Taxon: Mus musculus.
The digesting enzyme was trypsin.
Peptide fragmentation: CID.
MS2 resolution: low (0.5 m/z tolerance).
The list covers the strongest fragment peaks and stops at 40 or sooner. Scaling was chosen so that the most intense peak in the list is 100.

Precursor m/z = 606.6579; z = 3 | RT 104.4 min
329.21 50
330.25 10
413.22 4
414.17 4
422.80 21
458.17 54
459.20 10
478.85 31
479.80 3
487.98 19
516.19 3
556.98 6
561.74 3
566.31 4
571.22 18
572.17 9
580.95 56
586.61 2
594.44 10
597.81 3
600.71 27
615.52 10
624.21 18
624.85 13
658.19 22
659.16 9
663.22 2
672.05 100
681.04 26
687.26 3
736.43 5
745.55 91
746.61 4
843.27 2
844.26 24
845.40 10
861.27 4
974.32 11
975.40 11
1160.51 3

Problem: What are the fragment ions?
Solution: 329.21 -> y(3), 458.17 -> y(4), 571.22 -> y(5), 658.19 -> y(6), 422.80 -> y(7)^2, 566.31 -> y(10)^2, 687.26 -> b(4), 861.27 -> b(6), 974.32 -> b(7), 487.98 -> b(7)^2, 1160.51 -> b(8), 580.95 -> b(8)^2, 624.21 -> b(9)^2, 745.55 -> b(11)^2, 843.27 -> b(6)-H2O, 615.52 -> b(9)-H2O^2, 672.05 -> b(10)-H2O^2, 736.43 -> b(11)-H2O^2, 478.85 -> b(7)-H2O^2 or y(8)^2, 681.04 -> b(10)^2 or y(12)^2, 844.26 -> y(7) or b(6)-NH3, 600.71 -> p-H2O^3, 459.20 -> y(4) 13C, 572.17 -> y(5) 13C, 659.16 -> y(6) 13C

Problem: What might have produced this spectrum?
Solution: [+229.1629]-INTESSLWSLEPGR
Confidence: firm

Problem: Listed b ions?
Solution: b4, b6, b7, b8, b9 and b11.

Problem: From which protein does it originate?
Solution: NudC domain-containing protein 3 (Nudcd3, Q8R1N4), residues 248 to 261.

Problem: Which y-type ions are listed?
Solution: y3, y4, y5, y6, y7 and y10.